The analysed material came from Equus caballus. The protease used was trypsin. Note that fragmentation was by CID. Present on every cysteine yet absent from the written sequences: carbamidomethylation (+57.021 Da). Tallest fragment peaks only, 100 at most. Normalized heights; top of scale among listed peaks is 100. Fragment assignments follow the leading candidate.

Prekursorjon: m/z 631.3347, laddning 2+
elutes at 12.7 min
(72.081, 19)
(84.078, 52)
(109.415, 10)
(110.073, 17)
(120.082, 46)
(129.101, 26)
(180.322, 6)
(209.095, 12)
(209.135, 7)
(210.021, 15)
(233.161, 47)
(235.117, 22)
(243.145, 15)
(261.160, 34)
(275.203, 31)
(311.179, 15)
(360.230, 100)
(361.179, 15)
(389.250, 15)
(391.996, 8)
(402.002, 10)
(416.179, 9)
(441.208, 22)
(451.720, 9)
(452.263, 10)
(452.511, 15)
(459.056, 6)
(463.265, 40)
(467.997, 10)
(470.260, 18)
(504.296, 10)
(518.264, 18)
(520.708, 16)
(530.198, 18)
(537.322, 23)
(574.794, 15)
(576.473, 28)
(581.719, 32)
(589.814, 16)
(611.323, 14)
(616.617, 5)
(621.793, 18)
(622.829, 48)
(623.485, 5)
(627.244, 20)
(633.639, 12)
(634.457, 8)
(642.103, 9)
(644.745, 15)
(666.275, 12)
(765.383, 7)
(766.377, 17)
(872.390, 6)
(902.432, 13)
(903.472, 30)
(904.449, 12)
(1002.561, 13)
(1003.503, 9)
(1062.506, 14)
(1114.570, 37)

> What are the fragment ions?
- 72.081: V immonium
- 110.073: H immonium
- 120.082: F immonium
- 129.101: y1-H2O
- 233.161: a2
- 243.145: b2-H2O
- 261.160: b2
- 275.203: y2
- 360.230: b3
- 389.250: y3
- 451.720: y7²⁺
- 574.794: y9²⁺
- 611.323: b5
- 622.829: p-NH3²⁺
- 765.383: y6
- 902.432: y7

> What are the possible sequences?
LFVHNDFNKK (prob. 0.99)